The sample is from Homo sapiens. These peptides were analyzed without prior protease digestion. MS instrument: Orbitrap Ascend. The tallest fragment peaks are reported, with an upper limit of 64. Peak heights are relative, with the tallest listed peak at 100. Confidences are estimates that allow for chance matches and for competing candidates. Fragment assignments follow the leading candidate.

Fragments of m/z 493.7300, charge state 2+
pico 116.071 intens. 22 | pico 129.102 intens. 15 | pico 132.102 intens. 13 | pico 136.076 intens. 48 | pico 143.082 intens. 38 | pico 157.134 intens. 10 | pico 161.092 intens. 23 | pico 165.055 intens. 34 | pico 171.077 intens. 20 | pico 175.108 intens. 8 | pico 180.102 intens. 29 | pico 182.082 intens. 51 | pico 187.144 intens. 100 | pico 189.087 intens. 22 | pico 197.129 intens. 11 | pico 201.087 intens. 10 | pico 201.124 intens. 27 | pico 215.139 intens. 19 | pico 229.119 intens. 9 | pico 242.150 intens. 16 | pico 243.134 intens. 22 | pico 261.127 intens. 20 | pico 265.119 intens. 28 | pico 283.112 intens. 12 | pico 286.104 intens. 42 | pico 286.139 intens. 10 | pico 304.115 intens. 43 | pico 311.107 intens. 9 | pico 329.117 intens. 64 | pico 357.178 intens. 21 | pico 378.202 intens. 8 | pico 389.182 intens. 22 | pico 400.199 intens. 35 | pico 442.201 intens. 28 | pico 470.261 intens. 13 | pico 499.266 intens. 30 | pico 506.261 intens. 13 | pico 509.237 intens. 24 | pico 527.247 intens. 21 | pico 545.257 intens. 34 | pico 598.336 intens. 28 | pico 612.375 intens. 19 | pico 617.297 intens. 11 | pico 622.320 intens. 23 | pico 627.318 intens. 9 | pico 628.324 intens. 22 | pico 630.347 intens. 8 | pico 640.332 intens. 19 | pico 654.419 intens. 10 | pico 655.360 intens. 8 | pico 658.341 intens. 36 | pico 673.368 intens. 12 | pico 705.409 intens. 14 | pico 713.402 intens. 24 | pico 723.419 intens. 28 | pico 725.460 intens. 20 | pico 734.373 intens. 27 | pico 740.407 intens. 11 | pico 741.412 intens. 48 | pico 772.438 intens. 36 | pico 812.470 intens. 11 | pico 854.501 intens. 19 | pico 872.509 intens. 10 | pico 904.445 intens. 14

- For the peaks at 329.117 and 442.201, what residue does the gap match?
  gap=113.084; residue=leucine or isoleucine (L/I); residue mass=113.084

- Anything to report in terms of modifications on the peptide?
  Affirmative: oxidation on M8.

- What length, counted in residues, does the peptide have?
  9 residues.

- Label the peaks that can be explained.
  136.076 immonium Y; 161.092 a2; 171.077 b2-H2O; 182.082 y1; 189.087 b2; 242.150 int(IGA); 265.119 y2-CH4SO; 286.104 b3-H2O; 286.139 int(DIG); 304.115 b3; 311.107 y2-H2O; 329.117 y2; 357.178 int(DIGA); 378.202 y3-CH4SO; 442.201 y3; 506.261 y5-CH4SO; 527.247 b6-H2O; 545.257 b6; 630.347 a7; 640.332 b7-H2O; 658.341 b7; 734.373 y7-CH4SO

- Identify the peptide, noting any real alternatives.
  STDIGALM(ox)Y (prob. 99%)

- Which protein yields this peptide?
  Interstitial collagenase (MMP1, P03956), residues 229 to 237.

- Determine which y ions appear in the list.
  y1, y2 and y3.